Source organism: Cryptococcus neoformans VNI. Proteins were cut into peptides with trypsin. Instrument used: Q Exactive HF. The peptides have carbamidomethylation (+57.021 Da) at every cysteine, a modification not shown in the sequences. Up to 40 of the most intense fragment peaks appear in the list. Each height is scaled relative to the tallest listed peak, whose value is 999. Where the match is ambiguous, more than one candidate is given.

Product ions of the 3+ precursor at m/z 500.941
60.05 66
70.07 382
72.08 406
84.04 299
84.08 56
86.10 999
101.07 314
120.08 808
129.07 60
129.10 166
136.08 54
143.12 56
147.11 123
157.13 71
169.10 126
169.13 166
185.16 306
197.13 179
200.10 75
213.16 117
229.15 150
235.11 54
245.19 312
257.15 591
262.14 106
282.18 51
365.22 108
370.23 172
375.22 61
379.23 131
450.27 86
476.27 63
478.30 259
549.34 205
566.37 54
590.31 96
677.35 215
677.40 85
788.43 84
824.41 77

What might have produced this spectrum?
VPPAIAQFSNTLDK
Assignment confidence: 0.99
Alternatives: -

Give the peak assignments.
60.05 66 S immonium
70.07 382 P immonium
72.08 406 V immonium
84.04 299 Q-17 immonium
84.08 56 K-17 immonium
86.10 999 L/I immonium
101.07 314 Q immonium
120.08 808 F immonium
129.07 60 ?
129.10 166 y1-18
136.08 54 ?
143.12 56 ?
147.11 123 y1
157.13 71 ?
169.10 126 int PA
169.13 166 a2
185.16 306 ?
197.13 179 b2
200.10 75 int AQ
213.16 117 ?
229.15 150 ?
235.11 54 int FS
245.19 312 ?
257.15 591 ?
262.14 106 y2
282.18 51 int PAI
365.22 108 b4
370.23 172 ?
375.22 61 y3
379.23 131 int PPAI
450.27 86 int PPAIA
476.27 63 y4
478.30 259 b5
549.34 205 b6
566.37 54 ?
590.31 96 y5
677.35 215 y6
677.40 85 b7
788.43 84 ?
824.41 77 y7